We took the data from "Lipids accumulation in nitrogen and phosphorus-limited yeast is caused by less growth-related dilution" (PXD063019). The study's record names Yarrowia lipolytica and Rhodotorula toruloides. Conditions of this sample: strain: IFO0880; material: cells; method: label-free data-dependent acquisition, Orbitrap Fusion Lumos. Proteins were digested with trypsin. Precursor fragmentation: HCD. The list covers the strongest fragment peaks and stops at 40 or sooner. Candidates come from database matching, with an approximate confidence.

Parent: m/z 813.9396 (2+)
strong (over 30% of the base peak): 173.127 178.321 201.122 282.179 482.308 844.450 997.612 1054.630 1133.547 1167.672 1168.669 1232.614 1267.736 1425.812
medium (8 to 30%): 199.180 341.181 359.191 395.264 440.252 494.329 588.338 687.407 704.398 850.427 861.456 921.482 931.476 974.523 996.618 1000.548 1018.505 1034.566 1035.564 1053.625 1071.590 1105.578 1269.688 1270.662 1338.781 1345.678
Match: APLLVDSSPPGLDAFK, 0.90
Chemical formula: C75H119N17O23
Share of listed intensity explained: 26%
Backbone bonds with an ion: 7 of 15
Source protein: RNA-directed DNA polymerase (FGENESH: predicted gene_17.109, A0A0K3CS99)
Species: Rhodotorula toruloides
Ions assigned:
282.179 b3
395.264 b4
494.329 b5
844.450 y8
931.476 y9
1018.505 y10
1034.566 b11
1133.547 y11
1232.614 y12
1345.678 y13